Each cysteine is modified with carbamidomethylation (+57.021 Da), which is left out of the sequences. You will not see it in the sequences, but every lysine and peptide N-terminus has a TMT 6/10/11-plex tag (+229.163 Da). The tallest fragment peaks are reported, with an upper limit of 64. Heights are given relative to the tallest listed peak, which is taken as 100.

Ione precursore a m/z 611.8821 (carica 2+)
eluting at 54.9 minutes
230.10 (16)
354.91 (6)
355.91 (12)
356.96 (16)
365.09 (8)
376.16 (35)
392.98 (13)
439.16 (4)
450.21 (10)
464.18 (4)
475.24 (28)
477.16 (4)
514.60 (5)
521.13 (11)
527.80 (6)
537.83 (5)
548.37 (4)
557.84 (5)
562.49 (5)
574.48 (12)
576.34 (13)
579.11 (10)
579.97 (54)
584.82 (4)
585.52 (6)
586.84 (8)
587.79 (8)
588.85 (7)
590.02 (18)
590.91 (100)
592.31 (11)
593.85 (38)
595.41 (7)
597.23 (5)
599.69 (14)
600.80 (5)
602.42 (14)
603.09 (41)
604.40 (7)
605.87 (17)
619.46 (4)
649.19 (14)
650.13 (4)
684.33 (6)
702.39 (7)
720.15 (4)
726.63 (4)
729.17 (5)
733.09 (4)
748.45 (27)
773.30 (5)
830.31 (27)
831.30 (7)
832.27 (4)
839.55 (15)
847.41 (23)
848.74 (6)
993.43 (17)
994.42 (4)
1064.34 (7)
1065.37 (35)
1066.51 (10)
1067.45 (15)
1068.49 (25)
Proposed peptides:
  YGAQVVK - 99%
Modified residues: only the fixed ones; Theoretical neutral mass: 1221.7487 Da; Mass error: +0.8 ppm; Explained intensity: 31%; Bonds covered: 6 of 6; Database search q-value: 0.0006; Precursor neutral mass: 1221.750 Da; Residues the ladder does not order: none
Peak annotations:
- y1 +K, 376.16
- y2 +V, 475.24
- y3 +V, 574.48
- y4 +Q, 702.39
- y5 +A, 773.30
- b1 +Y, 392.98
- b2 +G, 450.21
- b3 +A, 521.13
- b4 +Q, 649.19
- b5 +V, 748.45
- b6 +V, 847.41
- y4-H2O, 684.33
- a1, 365.09
- y6 or b6-NH3, 830.31
- precursor-H2O++, 603.09
- b4 iso1, 650.13

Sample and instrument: The study's record names Homo sapiens and Mus musculus. Recorded for this sample: material: hippocampus; tmt channels: Ubqln2 knockout and wild type littermates mixed; method: TMT10-plex SPS-MS3, Orbitrap Fusion; fraction: 11. The peptides result from digestion with trypsin. Fragmentation | CID. Fragment masses are of low resolution, good to about 0.5 m/z.